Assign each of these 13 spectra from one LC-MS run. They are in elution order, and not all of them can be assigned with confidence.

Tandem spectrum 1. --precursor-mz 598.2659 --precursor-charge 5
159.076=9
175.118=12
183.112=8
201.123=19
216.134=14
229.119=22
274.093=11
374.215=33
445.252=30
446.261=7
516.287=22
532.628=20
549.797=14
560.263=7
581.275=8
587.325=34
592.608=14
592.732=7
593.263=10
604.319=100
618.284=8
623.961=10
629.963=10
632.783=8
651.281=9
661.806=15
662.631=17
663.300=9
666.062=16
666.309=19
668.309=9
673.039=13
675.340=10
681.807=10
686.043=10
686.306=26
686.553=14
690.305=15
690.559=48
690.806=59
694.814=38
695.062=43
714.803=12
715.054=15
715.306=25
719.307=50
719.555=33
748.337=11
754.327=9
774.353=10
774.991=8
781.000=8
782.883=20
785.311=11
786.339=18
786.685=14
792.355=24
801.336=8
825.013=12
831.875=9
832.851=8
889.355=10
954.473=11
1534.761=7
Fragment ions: 175.118 [y1] | 374.215 [y3] | 445.252 [y4] | 516.287 [y5] | 587.325 [y6] | 954.473 [y9] | 604.319 [y11(2+)] | 831.875 [y15(2+)] | 662.631 [y18(3+)] | 825.013 [y22(3+)] | 229.119 [b2] | 782.883 [y15-98(2+)] | 201.123 [a2]
Interpretation: IDASKNEEDEGHSNSS(ph)PRHTEAAAAQR
Probability: 80%
Also possible: none close

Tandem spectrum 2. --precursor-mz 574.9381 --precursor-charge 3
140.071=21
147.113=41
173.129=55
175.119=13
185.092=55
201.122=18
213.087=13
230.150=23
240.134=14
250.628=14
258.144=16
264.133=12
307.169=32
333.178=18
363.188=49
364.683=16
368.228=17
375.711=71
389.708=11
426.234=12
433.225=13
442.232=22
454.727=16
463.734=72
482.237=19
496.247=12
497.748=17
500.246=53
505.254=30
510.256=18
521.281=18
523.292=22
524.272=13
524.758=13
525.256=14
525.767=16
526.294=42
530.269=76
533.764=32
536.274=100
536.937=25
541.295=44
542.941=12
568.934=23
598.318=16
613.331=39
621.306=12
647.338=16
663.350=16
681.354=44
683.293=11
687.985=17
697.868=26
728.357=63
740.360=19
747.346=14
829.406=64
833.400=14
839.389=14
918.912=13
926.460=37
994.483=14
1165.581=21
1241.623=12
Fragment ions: 147.113 [y1] | 363.188 [y3] | 500.246 [y4] | 250.628 [y4(2+)] | 613.331 [y5] | 307.169 [y5(2+)] | 728.357 [y6] | 364.683 [y6(2+)] | 829.406 [y7] | 926.460 [y8] | 463.734 [y8(2+)] | 258.144 [y2-18] | 482.237 [y4-18] | 454.727 [y8-18(2+)] | 505.254 [y9-98(2+)] | 533.764 [y10-98(2+)] | 1165.581 [y11-98] | 647.338 [y12-98(2+)] | 697.868 [y13-98(2+)] | 213.087 [b2-18] | 442.232 [b4-18] | 541.295 [b5-18] | 598.318 [b6-18] | 568.934 [prec-18(3+)] | 230.150 [internal TK]
Interpretation: ETTKVGT(ph)PTDIHSEK
Probability: 99%
Also possible: none close
Modifications: phosphorylation on T7
Precursor mass error: +3.0 ppm
Matched intensity: 46%
Bond coverage: 7 of 14
Protein: Ankyrin-2 (Ank2, Q8C8R3)
Position in protein: 2226-2240
Order taken from the database: E1-T7, S13-E14

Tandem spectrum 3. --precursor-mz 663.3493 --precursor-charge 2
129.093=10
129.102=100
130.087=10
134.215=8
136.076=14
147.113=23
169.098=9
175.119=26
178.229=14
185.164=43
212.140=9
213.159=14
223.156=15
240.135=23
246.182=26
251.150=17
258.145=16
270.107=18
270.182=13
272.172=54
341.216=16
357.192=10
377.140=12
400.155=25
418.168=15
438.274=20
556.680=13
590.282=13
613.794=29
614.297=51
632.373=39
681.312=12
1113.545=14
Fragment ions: 147.113 [y1] | 438.274 [y4] | 632.373 [y6] | 1113.545 [y11] | 213.159 [b2] | 270.182 [b3] | 341.216 [b4] | 129.102 [y1-18] | 130.087 [y1-17] | 185.164 [a2]
Interpretation: LVGATAT(ph)PPPPPK
Probability: 50%
Also possible: LVGAT(ph)ATPPPPPK (50%)
Too few site-determining ions to place the modification firmly.
Protein: UAP56-interacting factor (Fyttd1, Q91Z49)
Position in protein: 8-20

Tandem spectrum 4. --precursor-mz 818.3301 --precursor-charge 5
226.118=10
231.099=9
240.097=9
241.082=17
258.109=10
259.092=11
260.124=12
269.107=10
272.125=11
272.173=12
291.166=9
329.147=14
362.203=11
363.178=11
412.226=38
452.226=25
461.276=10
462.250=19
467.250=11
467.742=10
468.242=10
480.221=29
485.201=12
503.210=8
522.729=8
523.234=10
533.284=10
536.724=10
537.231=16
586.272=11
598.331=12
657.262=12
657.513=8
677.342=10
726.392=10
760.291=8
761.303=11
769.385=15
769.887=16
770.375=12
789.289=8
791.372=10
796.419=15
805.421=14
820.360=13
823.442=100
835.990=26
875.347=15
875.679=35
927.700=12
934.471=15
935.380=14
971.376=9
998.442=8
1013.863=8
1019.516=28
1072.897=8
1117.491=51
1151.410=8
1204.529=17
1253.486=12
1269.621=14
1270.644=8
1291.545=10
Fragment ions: 291.166 [y3] | 362.203 [y4] | 461.276 [y5] | 598.331 [y6] | 726.392 [y8] | 823.442 [y9] | 412.226 [y9(2+)] | 272.125 [b3] | 480.221 [b5] | 820.360 [b8] | 935.380 [b9] | 536.724 [b10(2+)] | 934.471 [y10-17] | 467.250 [y10-18(2+)] | 467.742 [y10-17(2+)] | 452.226 [a5] | 226.118 [internal PGA] | 363.178 [internal HPQ] | 533.284 [internal PGAHVA] | 468.242 [y10-17(2+) iso1]
Interpretation: AAEAHPQDDHVEEEC(cam)FHDC(cam)SAS(ph)FEEEQPGAHVAGSK
Probability: 45%
Also possible: AAEAHPQDDHVEEEC(cam)FHDC(cam)S(ph)ASFEEEQPGAHVAGSK (45%)
Too few site-determining ions to place the modification firmly.
Protein: Tetratricopeptide repeat protein 1 (Ttc1, Q91Z38)
Position in protein: 48-83

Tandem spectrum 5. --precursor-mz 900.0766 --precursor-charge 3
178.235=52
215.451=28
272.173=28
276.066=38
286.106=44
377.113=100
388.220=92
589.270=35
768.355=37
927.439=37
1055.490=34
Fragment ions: 388.220 [y4] | 1055.490 [y20(2+)] | 377.113 [b3] | 589.270 [b5] | 276.066 [internal C(cam)D]
Interpretation: TC(cam)DIVIEGSQSPTSPVC(cam)SS(ph)PKPGSK
Probability: 20%
Also possible: TC(cam)DIVIEGSQSPTS(ph)PVC(cam)SSPKPGSK (15%); TC(cam)DIVIEGSQS(ph)PTSPVC(cam)SSPKPGSK (15%); TC(cam)DIVIEGSQSPTSPVC(cam)S(ph)SPKPGSK (5%)
Too few site-determining ions to place the modification firmly.

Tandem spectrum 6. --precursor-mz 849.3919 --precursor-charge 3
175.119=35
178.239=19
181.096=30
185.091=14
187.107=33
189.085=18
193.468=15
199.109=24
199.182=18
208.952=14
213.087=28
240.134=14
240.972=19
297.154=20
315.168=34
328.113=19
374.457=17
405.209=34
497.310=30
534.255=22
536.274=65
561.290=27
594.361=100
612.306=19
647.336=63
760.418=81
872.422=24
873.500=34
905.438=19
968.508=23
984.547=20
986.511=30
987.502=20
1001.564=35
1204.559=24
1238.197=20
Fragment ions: 175.119 [y1] | 405.209 [y3] | 534.255 [y4] | 647.336 [y5] | 760.418 [y6] | 873.500 [y7] | 1001.564 [y8] | 315.168 [b3] | 984.547 [y8-17] | 297.154 [b3-18]
Interpretation: AKDPPQS(ph)PPDSESEQLLLETER
Probability: 80%
Also possible: AKDPPQSPPDS(ph)ESEQLLLETER (10%)
Too few site-determining ions to place the modification firmly.
Protein: Pleckstrin homology domain-containing family O member 1 (Plekho1, Q9JIY0)
Position in protein: 335-356

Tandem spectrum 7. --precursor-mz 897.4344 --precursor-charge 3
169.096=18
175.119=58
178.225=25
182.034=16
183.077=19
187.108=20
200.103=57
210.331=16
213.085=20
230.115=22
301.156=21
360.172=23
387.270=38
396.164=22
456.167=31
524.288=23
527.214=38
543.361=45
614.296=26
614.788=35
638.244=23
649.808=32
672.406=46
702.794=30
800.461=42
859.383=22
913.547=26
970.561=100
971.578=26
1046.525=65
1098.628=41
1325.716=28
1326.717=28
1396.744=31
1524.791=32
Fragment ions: 175.119 [y1] | 387.270 [y3] | 543.361 [y5] | 672.406 [y6] | 800.461 [y7] | 913.547 [y8] | 970.561 [y9] | 1098.628 [y10] | 200.103 [b2] | 1325.716 [y13-98] | 1396.744 [y14-98] | 183.077 [b2-17] | 213.085 [internal PD] | 230.115 [internal QT] | 1326.717 [y13-98 iso1]
Interpretation: AQTQPDDQAIQAGS(ph)TQGLQEGVLVR
Probability: 70%
Also possible: AQTQPDDQAIQAGST(ph)QGLQEGVLVR (25%); AQT(ph)QPDDQAIQAGSTQGLQEGVLVR (5%)
Too few site-determining ions to place the modification firmly.
Protein: A-kinase anchor protein 5 (Akap5, D3YVF0)
Position in protein: 158-182

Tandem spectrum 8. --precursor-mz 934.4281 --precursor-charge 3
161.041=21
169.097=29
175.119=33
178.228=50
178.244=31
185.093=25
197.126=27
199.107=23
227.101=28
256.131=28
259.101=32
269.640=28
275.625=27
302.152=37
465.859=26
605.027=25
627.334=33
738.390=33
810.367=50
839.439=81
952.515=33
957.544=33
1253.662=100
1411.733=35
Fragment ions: 175.119 [y1] | 738.390 [y6] | 839.439 [y7] | 952.515 [y8] | 1253.662 [y11] | 627.334 [y11(2+)] | 1411.733 [y13] | 197.126 [b2] | 810.367 [b9-98] | 169.097 [internal PA] | 185.093 [internal SP] | 199.107 [internal TP] | 227.101 [internal PE] | 256.131 [internal GTP] | 302.152 [internal PGF]
Interpretation: VPAEGSEGT(ph)PEGQAGTPGFLTSPELHR
Probability: 60%
Also possible: VPAEGS(ph)EGTPEGQAGTPGFLTSPELHR (25%)
Too few site-determining ions to place the modification firmly.
Protein: Ectopic P granules protein 5 homolog (Epg5, Q80TA9)
Position in protein: 1365-1391

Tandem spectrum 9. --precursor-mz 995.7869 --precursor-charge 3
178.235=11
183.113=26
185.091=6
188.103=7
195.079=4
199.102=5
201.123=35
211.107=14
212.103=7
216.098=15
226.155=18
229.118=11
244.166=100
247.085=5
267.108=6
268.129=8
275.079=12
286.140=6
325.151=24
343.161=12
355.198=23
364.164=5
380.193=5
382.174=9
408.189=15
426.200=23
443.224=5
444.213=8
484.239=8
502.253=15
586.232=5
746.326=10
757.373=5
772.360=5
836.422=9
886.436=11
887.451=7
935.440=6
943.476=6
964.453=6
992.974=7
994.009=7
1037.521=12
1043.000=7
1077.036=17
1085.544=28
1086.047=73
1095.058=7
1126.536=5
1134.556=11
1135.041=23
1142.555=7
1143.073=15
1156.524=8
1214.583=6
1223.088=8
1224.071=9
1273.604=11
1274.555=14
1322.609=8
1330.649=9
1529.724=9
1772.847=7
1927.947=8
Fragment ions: 244.166 [y2] | 502.253 [y4] | 746.326 [y6] | 1330.649 [y11] | 935.440 [y16(2+)] | 1134.556 [y20(2+)] | 229.118 [b2] | 343.161 [b3] | 444.213 [b4] | 1274.555 [b12] | 226.155 [y2-18] | 355.198 [y3-18] | 484.239 [y4-18] | 1156.524 [y10-18] | 886.436 [y16-98(2+)] | 1085.544 [y20-98(2+)] | 1142.555 [y21-98(2+)] | 211.107 [b2-18] | 325.151 [b3-18] | 426.200 [b4-18] | 586.232 [b5-18] | 1322.609 [b24-98(2+)] | 201.123 [a2] | 185.091 [internal PS] | 188.103 [internal NT-28] | 212.103 [internal NP] | 216.098 [internal NT] | 247.085 [internal C(cam)N-28] | 268.129 [internal PST-18] | 275.079 [internal C(cam)N] | 286.140 [internal PST]
Interpretation: EVNTC(cam)NPSTITGTLS(ph)RLSLDEDEEPK
Probability: 30%
Also possible: EVNTC(cam)NPSTIT(ph)GTLSRLSLDEDEEPK (25%); EVNTC(cam)NPSTITGT(ph)LSRLSLDEDEEPK (15%); EVNTC(cam)NPSTITGTLSRLS(ph)LDEDEEPK (15%)
Too few site-determining ions to place the modification firmly.
Protein: Adhesion G protein-coupled receptor B2 (Adgrb2, Q8CGM1)
Position in protein: 1252-1277

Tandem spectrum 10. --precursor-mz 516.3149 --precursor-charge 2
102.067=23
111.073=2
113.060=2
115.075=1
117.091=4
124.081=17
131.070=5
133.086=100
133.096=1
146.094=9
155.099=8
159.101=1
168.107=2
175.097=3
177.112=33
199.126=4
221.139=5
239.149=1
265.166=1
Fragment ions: nothing assigned
Interpretation: TVRAVTKEK
Probability: 60%
Also possible: none close

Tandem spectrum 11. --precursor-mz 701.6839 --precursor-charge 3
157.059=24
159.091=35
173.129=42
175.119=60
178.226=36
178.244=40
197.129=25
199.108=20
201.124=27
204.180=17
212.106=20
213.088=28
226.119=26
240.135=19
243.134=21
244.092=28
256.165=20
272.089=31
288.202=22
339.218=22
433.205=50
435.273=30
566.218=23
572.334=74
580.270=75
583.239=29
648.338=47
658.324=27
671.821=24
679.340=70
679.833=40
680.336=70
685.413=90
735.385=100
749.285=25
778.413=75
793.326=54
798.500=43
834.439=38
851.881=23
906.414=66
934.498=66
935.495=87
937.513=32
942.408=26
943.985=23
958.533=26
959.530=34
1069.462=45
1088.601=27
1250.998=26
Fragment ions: 175.119 [y1] | 648.338 [y6] | 735.385 [y7] | 834.439 [y8] | 935.495 [y9] | 793.326 [b7] | 906.414 [b8] | 1069.462 [b9] | 339.218 [b3-98] | 256.165 [internal ALA]
Interpretation: RLS(ph)PGSDIYVTVSSMALAR
Probability: 90%
Also possible: RLSPGS(ph)DIYVTVSSMALAR (10%)
Too few site-determining ions to place the modification firmly.
Modifications: phosphorylation on S3
Precursor mass error: +3.2 ppm
Matched intensity: 26%
Bond coverage: 8 of 18
Protein: Signal-induced proliferation-associated 1-like protein 1 (Sipa1l1, Q8C0T5)
Position in protein: 1125-1143
Order taken from the database: R1-D7, S14-A18
Likely co-fragmented peptide: GMSLNLEPDNVGVVVFGNDK/3 at m/z 702.02, with 433.205 [y4] | 580.270 [y5] | 679.340 [y6] | 778.413 [y7] | 934.498 [y9]

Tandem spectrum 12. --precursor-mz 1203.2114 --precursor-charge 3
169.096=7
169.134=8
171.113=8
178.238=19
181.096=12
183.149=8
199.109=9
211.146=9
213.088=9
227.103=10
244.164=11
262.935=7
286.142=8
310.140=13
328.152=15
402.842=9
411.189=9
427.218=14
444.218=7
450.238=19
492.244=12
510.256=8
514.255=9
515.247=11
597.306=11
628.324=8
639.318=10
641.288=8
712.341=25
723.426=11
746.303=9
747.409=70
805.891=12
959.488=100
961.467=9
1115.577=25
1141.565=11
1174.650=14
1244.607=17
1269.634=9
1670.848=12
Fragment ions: 450.238 [y4] | 747.409 [y7] | 959.488 [y9] | 1115.577 [y11] | 1670.848 [y16] | 286.142 [internal VEG] | 310.140 [internal PDP] | 328.152 [internal PTE] | 411.189 [internal PDPT] | 427.218 [internal PTEV] | 510.256 [internal PDPTV]
Interpretation: EMTKWNSNDFIDAFAS(ph)PTEVEGVPDPTVMATK
Probability: 30%
Also possible: EMTKWNS(ph)NDFIDAFASPTEVEGVPDPTVMATK (15%); EMT(ph)KWNSNDFIDAFASPTEVEGVPDPTVMATK (10%)
Too few site-determining ions to place the modification firmly.

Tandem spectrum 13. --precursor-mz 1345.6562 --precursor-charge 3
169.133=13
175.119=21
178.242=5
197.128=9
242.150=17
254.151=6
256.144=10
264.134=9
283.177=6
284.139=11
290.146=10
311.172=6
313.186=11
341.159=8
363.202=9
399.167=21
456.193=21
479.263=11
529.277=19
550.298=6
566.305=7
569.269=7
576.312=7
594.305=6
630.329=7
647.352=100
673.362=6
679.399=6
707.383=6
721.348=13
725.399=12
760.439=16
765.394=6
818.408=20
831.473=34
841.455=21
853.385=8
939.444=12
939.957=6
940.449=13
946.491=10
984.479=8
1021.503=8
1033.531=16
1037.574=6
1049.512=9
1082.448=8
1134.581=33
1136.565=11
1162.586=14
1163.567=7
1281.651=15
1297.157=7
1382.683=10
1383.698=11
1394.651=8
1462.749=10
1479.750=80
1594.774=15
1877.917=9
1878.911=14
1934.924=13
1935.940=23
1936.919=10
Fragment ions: 175.119 [y1] | 290.146 [y2] | 550.298 [y4] | 647.352 [y5] | 760.439 [y6] | 831.473 [y7] | 946.491 [y8] | 1033.531 [y9] | 1134.581 [y10] | 1281.651 [y11] | 1382.683 [y12] | 1479.750 [y13] | 1594.774 [y14] | 1877.917 [y16] | 1934.924 [y17] | 242.150 [b2] | 313.186 [b3] | 939.444 [b9] | 1394.651 [b14] | 630.329 [y5-17] | 479.263 [b5-98] | 576.312 [b6-98] | 673.362 [b7-98] | 841.455 [b9-98] | 1037.574 [b11-98] | 169.133 [internal PV-28] | 197.128 [internal PV] | 254.151 [internal PVG] | 256.144 [internal PW-28] | 284.139 [internal PW] | 311.172 [internal GGPV] | 341.159 [internal PWG] | 363.202 [internal PPPA] | 399.167 [internal DPW] | 594.305 [internal PWGGPV] | 940.449 [b9 iso1] | 1878.911 [y16 iso1] | 1935.940 [y17 iso1]
Interpretation: LQAPS(ph)PPPAPVGSDPWGGPVLGPWDPTFTSDALPFLDR
Probability: 98%
Also possible: none close
Modifications: phosphorylation on S5
Precursor mass error: +4.4 ppm
Matched intensity: 72%
Bond coverage: 19 of 37
Protein: Zinc finger RNA binding protein 2 (Zfr2, E9Q5M4)
Position in protein: 154-191
Order taken from the database: L1-Q2, P4-A9, P10-D14, P15-L21, P23-W24, F35-L36

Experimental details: Origin (species): Mus musculus. Conditions of this sample: strain: C57; material: sensorimotor cortex homogenate; treatment: alpha-synuclein preformed fibrils; time: 3 months post-injection; extract: phosphopeptide enrichment (PolyMAC). Digestion enzyme: trypsin. Run on Orbitrap Fusion Lumos, fragmented with HCD.